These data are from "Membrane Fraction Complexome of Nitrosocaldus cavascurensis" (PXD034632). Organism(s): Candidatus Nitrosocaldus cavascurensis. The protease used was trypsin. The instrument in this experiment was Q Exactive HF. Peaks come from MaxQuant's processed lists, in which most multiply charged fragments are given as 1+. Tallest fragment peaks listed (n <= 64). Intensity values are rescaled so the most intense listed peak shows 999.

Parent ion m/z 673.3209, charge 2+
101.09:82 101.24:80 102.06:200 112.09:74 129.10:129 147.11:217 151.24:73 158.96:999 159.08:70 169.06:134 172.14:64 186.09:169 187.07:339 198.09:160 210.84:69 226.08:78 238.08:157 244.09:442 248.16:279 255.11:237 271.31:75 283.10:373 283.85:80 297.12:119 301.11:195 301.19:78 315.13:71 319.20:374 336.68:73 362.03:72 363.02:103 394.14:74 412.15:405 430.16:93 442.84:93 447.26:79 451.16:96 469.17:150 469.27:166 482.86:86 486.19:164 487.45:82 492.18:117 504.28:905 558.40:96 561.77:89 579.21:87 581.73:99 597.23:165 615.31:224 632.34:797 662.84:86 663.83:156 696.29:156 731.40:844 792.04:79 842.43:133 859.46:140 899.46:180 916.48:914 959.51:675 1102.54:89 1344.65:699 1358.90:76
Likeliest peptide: EGGGEGQVQGQATK
How sure: 0.99
Next best: none in contention
Modifications: none; Precursor mass error: +0.2 ppm; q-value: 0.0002; Precursor neutral mass: 1344.627 Da; Order not shown by the fragments: E1-G2
Fragment ions: y9+ at 916.48; y5+ at 504.28; y7+ at 731.40; y6+ at 632.34; b3+ at 244.09; b5-H2O+ at 412.15; y3+ at 319.20; b4-H2O+ at 283.10; b2+ at 187.07; y2+ at 248.16; y6-NH3+ at 615.31; y1+ at 147.11; a1+ at 102.06; b4+ at 301.11; y9-NH3+ at 899.46; internal GQ at 186.09; b7-H2O+ at 597.23; b8-H2O+ at 696.29; b6-H2O+ at 469.17; y8+ at 859.46; b2-H2O+ at 169.06; y8-NH3+ at 842.43; y1-H2O+ at 129.10; internal EGQ-H2O at 297.12; b5+ at 430.16; y11+ at 1102.54; y4+ at 447.26; b3-H2O+ at 226.08; y3-H2O+ at 301.19; internal EGQ at 315.13; a2+ at 159.08